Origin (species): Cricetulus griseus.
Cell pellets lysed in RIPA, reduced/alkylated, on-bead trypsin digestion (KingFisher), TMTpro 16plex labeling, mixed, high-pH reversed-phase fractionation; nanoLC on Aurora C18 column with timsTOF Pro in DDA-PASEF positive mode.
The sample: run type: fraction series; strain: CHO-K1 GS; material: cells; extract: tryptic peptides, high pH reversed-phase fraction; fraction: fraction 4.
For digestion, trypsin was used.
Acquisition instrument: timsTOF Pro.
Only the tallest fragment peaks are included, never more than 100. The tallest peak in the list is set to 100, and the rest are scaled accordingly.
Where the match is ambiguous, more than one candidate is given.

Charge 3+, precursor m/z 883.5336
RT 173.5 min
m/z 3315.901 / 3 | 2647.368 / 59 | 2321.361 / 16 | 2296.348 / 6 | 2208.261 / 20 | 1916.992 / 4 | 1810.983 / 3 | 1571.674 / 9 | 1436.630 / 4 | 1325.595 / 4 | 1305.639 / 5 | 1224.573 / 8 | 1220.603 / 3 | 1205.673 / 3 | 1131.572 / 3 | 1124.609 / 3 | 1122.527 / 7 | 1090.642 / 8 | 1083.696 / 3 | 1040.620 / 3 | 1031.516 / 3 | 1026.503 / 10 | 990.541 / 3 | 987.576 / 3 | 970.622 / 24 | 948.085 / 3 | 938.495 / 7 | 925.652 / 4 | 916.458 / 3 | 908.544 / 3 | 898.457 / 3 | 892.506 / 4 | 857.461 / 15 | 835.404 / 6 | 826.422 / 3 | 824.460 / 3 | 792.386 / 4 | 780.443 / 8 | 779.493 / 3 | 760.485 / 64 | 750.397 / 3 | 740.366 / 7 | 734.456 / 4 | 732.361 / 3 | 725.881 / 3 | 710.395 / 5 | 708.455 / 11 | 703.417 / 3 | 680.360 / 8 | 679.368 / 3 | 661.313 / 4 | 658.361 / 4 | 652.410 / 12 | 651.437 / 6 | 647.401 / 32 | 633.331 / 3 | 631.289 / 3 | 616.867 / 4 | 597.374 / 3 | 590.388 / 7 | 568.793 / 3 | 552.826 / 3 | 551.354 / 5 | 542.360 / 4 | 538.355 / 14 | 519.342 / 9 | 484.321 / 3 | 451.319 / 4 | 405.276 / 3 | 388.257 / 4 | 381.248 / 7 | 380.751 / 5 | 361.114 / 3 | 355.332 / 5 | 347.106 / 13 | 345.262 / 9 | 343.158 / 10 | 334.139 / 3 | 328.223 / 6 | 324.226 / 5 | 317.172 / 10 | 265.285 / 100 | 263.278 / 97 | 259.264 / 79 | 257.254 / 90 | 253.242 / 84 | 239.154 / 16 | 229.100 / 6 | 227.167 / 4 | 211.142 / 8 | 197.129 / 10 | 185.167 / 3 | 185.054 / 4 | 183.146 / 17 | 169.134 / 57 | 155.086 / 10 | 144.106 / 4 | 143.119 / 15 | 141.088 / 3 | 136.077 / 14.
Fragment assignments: 328.223 y_3 +PVL, 616.867 y_8^2+, 519.342 b_2 +[TMTpro]-TL, 590.388 b_3 +A, 647.401 b_4 +G, 760.485 b_5 +L, 970.622 b_7 +PL, 1083.696 b_8 +L, 2208.261 b_15, 2321.361 b_16 +I, 136.077 Imm-Y
Interpretation: [TMTpro]-TLAGLPLLVAYK[TMTpro]DDEIPVL (confidence 99%)
Mods: a TMTpro tag on the N-terminus and a TMTpro tag on K12; Molecular formula: C112[13C]14H208N22[15N]4O34; Monoisotopic mass: 2647.5697 Da; Precursor error: +3.5 ppm; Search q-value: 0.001; Neutral mass: 2647.579 Da; Specificity: one end was not made by the enzyme; Order not fixed by the main ion series: T1-L2, P6-L7, V9-Y11, K12-E15, P17-L19